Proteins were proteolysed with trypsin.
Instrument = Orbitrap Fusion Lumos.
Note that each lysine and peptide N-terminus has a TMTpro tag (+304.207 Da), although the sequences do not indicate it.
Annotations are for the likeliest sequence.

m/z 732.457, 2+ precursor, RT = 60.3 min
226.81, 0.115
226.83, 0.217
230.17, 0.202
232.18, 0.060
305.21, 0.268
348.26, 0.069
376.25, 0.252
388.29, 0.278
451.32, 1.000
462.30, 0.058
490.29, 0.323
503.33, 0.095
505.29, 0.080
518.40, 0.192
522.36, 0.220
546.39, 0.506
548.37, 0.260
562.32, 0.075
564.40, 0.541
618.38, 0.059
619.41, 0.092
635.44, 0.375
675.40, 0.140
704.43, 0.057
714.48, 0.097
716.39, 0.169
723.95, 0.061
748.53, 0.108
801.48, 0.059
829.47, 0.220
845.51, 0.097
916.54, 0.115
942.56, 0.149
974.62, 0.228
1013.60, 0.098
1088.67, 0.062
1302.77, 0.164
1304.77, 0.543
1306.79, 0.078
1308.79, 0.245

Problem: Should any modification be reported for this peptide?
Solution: No modifications to list.

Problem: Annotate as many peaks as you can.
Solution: y_1 451.32, y_2 522.36, y_3 635.44, y_4 748.53, y_6 974.62, y_7 1088.67, b_1 376.25, b_2 490.29, b_4 716.39, b_5 829.47, b_6 942.56, b_7 1013.60, a_1 348.26, a_2 462.30, a_5 801.48, parent-NH3²⁺ 723.95, cleaved tag 305.21

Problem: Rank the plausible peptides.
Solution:
* ANPELLAK	secure, 99%

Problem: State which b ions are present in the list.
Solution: b1, b2, b4, b5, b6 and b7.

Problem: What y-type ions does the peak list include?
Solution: y1, y2, y3, y4, y6 and y7.

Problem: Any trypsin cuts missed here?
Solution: Zero missed sites.

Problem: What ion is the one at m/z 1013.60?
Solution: The ion b_7 accounts for m/z 1013.60: the first 7 residues (ANPELLA), charge 1+.